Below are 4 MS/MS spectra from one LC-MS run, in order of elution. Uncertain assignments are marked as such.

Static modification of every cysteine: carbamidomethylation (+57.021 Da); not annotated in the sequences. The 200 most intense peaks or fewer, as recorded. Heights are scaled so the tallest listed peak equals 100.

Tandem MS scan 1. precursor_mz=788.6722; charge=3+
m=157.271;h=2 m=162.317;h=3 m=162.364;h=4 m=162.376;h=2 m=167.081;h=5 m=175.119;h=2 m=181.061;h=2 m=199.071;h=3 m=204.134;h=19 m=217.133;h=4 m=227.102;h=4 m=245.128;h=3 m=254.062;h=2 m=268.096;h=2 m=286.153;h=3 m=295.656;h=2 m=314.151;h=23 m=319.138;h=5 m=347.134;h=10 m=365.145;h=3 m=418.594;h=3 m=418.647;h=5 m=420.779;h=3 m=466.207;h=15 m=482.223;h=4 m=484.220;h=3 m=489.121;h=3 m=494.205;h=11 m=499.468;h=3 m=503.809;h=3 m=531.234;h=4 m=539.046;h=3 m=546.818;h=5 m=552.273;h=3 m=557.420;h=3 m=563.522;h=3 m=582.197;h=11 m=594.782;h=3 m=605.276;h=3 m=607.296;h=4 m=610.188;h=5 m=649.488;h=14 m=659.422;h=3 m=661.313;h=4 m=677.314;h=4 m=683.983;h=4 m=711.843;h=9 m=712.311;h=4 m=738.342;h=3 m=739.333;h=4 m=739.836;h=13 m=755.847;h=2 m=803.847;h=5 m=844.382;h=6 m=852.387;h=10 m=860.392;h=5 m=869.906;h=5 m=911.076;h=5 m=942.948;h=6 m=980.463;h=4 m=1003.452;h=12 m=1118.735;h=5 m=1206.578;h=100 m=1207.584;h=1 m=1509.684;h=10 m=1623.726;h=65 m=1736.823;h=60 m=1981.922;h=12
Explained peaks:
204.134 y2+
482.223 y4+
738.342 y6+
852.387 y7+
1206.578 y10+
1509.684 y13+
1623.726 y14+
1736.823 y15+
594.782 y10-H2O++
803.847 y14-NH3++
860.392 y15-NH3++
199.071 b2-H2O+
610.188 b5-H2O+
844.382 b8-H3PO4+
217.133 PF-CO internal
227.102 PE internal
245.128 PF internal
1207.584 y10+ 13C
Likeliest peptide: ESS(ph)PFINSTDPEKNQQYDGK, more likely than not / ES(ph)SPFINSTDPEKNQQYDGK, less likely
The doubt is over which residue is modified.

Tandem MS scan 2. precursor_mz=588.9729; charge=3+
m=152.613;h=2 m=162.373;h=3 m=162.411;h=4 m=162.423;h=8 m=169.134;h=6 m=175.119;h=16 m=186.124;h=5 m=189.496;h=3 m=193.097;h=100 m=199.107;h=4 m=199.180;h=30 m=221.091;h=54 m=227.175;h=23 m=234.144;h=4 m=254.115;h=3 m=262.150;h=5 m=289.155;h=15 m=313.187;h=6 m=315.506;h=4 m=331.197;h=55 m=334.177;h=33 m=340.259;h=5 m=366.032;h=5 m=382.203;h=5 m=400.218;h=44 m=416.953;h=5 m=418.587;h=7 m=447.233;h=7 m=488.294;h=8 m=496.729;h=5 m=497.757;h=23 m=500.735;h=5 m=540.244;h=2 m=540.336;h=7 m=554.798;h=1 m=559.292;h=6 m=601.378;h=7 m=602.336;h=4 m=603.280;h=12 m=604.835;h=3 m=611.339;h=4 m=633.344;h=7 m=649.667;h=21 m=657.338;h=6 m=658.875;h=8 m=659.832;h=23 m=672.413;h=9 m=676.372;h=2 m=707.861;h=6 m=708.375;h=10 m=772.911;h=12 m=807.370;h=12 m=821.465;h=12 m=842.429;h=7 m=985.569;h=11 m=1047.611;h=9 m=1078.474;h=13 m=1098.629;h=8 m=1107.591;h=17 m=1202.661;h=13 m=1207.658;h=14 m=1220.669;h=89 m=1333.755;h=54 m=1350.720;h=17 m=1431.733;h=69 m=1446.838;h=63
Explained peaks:
234.144 y2+
331.197 y3+
603.280 y10++
659.832 y11++
1431.733 y12+
772.911 y13++
221.091 b2+
334.177 b3+
313.187 y3-H2O+
400.218 y4-H3PO4+
447.233 y8-H3PO4++
497.757 y9-H3PO4++
1107.591 y10-H3PO4+
1220.669 y11-H3PO4+
1333.755 y12-H3PO4+
707.861 y12-NH3++
1446.838 y13-H3PO4+
193.097 a2+
199.180 LL-CO internal
227.175 LL internal
340.259 LLL internal
Likeliest peptide: GYLLLLTHNNKS(ph)PSK, almost certain
Order not fixed by the main ion series: G1-Y2, L6-S12, S14-K15

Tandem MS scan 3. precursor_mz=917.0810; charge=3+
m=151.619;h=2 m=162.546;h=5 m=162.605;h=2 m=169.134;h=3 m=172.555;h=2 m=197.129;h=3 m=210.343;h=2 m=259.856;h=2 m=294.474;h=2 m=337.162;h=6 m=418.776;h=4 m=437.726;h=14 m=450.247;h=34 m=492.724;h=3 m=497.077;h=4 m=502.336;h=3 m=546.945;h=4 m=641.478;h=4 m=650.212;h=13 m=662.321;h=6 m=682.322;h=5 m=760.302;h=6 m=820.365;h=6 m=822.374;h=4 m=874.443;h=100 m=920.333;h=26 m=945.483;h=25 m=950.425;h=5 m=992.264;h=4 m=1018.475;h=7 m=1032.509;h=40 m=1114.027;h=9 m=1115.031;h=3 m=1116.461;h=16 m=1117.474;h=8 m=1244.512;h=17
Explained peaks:
502.336 y4+
874.443 y7+
437.726 y7++
945.483 y8+
1032.509 y9+
760.302 b6+
920.333 b7+
1116.461 b9+
1244.512 b10+
337.162 b3-H3PO4+
450.247 b4-H3PO4+
662.321 b6-H3PO4+
1018.475 b9-H3PO4+
169.134 PV-CO internal
197.129 PV internal
1117.474 b9+ 13C
Likeliest peptide: (pyro)-QRS(ph)LPDCPVQGTSDLSAPCDITLR, highly likely
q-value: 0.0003; Order not fixed by the main ion series: Q1-D6, P8-V9, G11-L15, P18-D20, I21-R24

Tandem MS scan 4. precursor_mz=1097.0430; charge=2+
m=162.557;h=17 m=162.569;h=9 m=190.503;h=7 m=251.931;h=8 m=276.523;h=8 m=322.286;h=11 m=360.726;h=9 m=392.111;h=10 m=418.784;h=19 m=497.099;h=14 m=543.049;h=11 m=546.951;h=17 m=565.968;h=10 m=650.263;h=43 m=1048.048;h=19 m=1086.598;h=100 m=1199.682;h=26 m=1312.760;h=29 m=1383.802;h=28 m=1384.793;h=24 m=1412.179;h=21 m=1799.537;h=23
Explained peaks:
1086.598 y9+
1199.682 y10+
1312.760 y11+
1383.802 y12+
1048.048 prec-H3PO4++
Likeliest peptide: SGS(ph)PTHYALLPTLQMEVLR, less likely / S(ph)GSPTHYALLPTLQMEVLR, less likely / SGSPT(ph)HYALLPTLQMEVLR, less likely
The doubt is over which residue is modified.

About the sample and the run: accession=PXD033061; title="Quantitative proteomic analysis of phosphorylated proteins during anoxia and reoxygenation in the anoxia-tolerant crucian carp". This one is from Carassius carassius. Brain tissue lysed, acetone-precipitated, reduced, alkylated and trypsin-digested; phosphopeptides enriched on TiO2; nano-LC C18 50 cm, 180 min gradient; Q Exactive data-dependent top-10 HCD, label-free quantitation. Recorded for this sample: material: brain; extract: phosphopeptides (TiO2 enrichment). enzyme=trypsin. Mass spectrometer used: Q Exactive.